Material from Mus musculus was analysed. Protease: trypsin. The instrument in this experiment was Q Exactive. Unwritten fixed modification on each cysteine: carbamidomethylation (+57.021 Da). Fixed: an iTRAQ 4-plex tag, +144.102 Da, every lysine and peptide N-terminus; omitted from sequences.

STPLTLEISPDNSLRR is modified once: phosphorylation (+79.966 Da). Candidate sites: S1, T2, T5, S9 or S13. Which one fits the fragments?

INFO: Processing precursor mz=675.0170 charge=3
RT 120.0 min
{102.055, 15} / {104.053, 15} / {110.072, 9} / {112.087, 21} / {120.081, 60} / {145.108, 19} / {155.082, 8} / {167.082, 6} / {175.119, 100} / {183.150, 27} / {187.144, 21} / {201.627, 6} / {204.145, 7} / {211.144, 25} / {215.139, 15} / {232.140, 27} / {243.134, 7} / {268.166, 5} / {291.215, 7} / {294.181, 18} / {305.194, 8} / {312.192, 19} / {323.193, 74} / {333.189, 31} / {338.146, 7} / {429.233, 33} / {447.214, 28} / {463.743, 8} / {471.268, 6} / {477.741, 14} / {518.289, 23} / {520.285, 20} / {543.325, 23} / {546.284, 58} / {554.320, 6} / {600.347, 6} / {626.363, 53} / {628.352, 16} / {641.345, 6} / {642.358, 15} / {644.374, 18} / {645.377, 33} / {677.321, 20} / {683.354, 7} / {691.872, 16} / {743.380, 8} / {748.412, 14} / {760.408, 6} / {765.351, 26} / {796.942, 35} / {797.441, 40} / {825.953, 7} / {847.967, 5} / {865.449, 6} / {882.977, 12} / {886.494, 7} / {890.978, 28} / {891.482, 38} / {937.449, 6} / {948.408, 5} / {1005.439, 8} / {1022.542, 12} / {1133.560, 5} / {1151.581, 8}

b5 at 644.374 and b7 at 886.494 can be matched with the modification on S9, but not with it on T5. When tested against y5++ at 323.193, y7++ at 429.233 and y5 at 645.377, the placement at S9 holds and the placement at S13 does not. The ions b2 at 333.189, b4 at 543.325 and b5 at 644.374 fit S9 and not T2. Modified at S9: STPLTLEIS[Phospho]PDNSLRR.

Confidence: 0.99
Peak labels: 102.055 [E immonium] | 112.087 [R-NH3 immonium] | 145.108 [cleaved tag] | 175.119 [y1] | 183.150 [int(PL-CO)] | 187.144 [int(LT-CO)] | 204.145 [a1] | 211.144 [int(PL)] | 215.139 [int(LT)] | 232.140 [b1] | 243.134 [int(LE)] | 294.181 [int(TPL-H2O)] | 305.194 [a2] | 312.192 [int(TPL)] | 323.193 [y5++] | 333.189 [b2] | 429.233 [y7++] | 463.743 [y8-H3PO4++] | 471.268 [int(NSLR)] | 520.285 [y9-H3PO4++] | 543.325 [b4] | 554.320 [int(PLTLE)] | 626.363 [b5-H2O] | 628.352 [y5-NH3] | 641.345 [y11-H3PO4++] | 642.358 [prec-H3PO4+++] | 644.374 [b5] | 645.377 [y5] | 691.872 [y12-H3PO4++] | 743.380 [y6-NH3] | 748.412 [y13-H3PO4++] | 760.408 [y6] | 796.942 [y14-H3PO4++] | 797.441 [y14-H3PO4++ 13C] | 886.494 [b7]